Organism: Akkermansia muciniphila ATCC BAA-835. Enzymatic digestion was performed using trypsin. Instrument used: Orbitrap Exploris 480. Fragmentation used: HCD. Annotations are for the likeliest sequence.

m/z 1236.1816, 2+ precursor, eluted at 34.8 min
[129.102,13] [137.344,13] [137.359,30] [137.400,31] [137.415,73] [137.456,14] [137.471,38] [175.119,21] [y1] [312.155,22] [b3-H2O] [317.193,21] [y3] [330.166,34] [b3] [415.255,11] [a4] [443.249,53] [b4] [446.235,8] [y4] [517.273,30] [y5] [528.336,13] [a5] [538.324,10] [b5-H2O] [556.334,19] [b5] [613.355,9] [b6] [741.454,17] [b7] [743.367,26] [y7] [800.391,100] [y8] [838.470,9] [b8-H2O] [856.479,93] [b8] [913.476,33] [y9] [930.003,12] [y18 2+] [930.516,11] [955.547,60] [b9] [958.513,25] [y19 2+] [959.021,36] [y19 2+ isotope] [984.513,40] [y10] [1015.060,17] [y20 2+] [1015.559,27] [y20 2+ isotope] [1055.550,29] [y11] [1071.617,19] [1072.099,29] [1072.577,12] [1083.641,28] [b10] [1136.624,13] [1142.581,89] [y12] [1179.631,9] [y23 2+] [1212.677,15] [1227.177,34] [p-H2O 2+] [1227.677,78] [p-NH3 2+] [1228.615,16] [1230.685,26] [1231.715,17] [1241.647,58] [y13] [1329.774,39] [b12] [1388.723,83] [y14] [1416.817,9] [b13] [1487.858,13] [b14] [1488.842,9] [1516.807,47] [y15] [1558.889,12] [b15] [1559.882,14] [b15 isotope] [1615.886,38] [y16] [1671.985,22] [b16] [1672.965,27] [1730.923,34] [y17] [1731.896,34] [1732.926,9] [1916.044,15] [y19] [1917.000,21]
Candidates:
- LSELLGKDVKFVSAAIGPEAEAAR: secure
Chemical formula: C110H183N29O35; Monoisotopic mass: 2470.3431 Da; Mass error: +2.2 ppm; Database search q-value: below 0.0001; Protein: Phosphoglycerate kinase (pgk, B2UKW8); Residues the ladder does not order: S2-E3, P18-E19